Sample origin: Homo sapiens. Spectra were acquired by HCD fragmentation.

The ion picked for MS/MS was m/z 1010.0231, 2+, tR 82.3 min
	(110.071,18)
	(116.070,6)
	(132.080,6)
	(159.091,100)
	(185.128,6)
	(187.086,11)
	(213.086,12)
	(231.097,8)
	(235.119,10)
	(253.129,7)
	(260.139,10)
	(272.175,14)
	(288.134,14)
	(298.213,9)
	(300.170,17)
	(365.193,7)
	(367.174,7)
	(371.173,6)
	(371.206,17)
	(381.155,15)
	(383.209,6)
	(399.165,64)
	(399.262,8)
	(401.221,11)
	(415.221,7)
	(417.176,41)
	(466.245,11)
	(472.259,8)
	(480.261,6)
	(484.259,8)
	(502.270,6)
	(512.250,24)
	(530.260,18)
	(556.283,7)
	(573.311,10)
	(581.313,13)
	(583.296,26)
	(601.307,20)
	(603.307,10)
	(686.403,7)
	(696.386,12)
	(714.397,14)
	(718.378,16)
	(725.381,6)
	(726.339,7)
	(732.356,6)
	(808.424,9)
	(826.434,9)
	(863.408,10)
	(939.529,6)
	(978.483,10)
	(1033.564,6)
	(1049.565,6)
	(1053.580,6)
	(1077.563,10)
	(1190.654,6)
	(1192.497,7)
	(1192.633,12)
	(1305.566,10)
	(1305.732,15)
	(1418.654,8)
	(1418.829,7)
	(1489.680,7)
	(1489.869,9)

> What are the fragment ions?
110.071 → imm(H)
116.070 → y1
159.091 → imm(W)
185.128 → int(LA)
213.086 → b2-H2O
231.097 → b2
235.119 → y2-H2O
253.129 → y2
260.139 → int(TW-CO)
272.175 → int(WL-CO)
288.134 → int(TW)
298.213 → int(LAL)
300.170 → int(WL)
365.193 → int(LNH)
367.174 → y3
371.206 → int(WLA)
383.209 → int(TWL-H2O)
399.165 → b3-H2O
399.262 → int(ALLT)
401.221 → int(TWL)
417.176 → b3
480.261 → y4
512.250 → b4-H2O
530.260 → b4
581.313 → y5
583.296 → b5-H2O
601.307 → b5

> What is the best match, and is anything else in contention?
ETWLALLTIMEHTLNHP (99%)